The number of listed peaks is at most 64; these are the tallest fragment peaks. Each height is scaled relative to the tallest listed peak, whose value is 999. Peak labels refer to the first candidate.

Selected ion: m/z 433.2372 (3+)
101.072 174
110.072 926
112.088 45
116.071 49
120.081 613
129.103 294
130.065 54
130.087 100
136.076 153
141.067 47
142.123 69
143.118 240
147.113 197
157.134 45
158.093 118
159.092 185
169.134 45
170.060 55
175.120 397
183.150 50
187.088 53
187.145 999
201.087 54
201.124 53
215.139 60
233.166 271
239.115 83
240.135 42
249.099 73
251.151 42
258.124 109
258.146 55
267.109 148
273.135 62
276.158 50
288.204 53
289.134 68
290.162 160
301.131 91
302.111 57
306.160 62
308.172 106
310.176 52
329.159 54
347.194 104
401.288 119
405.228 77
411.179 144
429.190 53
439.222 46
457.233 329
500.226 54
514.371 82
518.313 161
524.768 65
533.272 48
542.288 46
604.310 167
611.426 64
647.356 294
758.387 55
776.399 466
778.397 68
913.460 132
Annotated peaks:
imm(H)	110.072
imm(R-NH3)	112.088
y(1)-NH3	158.093
y(1)	175.120
a(2)	187.145
b(2)	215.139
internal HE-CO	239.115
internal HE-H2O	249.099
internal IH	251.151
internal HE	267.109
y(2)-NH3	289.134
y(2)	306.160
internal GIH	308.172
y(3)	405.228
y(7)++	457.233
y(4)	518.313
y(9)++	542.288
y(5)	647.356
y(6)-H2O	758.387
y(6)	776.399
y(7)	913.460
Possible identities:
- TLGIHEELVMR | very high
Mods: none
Theoretical neutral mass: 1296.6860 Da
Mass error: +2.9 ppm
Bonds covered: 8 of 10
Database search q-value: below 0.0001
Protein match: GMP synthase [glutamine-hydrolyzing] (gua-3, Q7S4T9)
Organism: Neurospora crassa
Precursor neutral mass: 1296.690 Da
Residues whose order the peaks leave open: T1-L2, G3-I4

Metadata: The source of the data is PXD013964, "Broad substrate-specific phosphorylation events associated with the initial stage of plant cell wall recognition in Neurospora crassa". The sample was obtained from Neurospora crassa. Sample details: strain: FGSC 2489; genotype: wild type; medium: Vogel's salts, pre-grown on 2% sucrose; treatment: cellobiose; dose: 0.5%; time: 2 minute. For digestion, trypsin was used. MS used: Q Exactive.